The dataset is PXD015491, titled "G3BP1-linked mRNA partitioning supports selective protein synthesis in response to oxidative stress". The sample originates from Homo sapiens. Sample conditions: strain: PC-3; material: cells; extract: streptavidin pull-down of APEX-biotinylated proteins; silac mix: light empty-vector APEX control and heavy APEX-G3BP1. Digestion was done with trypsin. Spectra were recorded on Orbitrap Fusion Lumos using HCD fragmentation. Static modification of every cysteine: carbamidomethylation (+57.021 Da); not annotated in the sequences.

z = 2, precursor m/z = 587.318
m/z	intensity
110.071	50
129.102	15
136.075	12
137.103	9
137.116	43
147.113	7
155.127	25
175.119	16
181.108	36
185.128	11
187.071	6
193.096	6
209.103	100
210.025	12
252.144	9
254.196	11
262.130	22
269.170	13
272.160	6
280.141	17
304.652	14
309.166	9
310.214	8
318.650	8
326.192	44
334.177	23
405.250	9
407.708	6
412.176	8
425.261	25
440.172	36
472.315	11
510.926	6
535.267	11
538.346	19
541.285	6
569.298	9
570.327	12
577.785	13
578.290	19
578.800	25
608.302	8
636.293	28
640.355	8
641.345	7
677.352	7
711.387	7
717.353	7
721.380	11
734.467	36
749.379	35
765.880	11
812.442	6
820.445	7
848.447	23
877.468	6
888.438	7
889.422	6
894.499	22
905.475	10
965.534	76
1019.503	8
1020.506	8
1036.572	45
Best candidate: HAACPVLVGNK[+8.0142] (99%)
Modifications: a heavy SILAC label on K11
Share of listed intensity explained: 72%
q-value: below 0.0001
Source protein: Prolyl 4-hydroxylase subunit alpha-1 (P4HA1, P13674)
Species: Homo sapiens
Fragment ions: 110.071 is immonium H, 137.116 is y1-H2O, 155.127 is y1, 181.108 is a2, 209.103 is b2, 252.144 is a3, 262.130 is b3-H2O, 269.170 is y2, 280.141 is b3, 309.166 is y3-NH3, 310.214 is PVL internal, 318.650 is b6++, 326.192 is y3, 412.176 is a4, 425.261 is y4, 440.172 is b4, 538.346 is y5, 578.800 is precursor-NH3++, 608.302 is a6, 636.293 is b6, 721.380 is a7, 734.467 is y7, 749.379 is b7, 848.447 is b8, 877.468 is y8-NH3, 894.499 is y8, 905.475 is b9, 965.534 is y9, 1019.503 is b10, 1020.506 is b10 isotope, 1036.572 is y10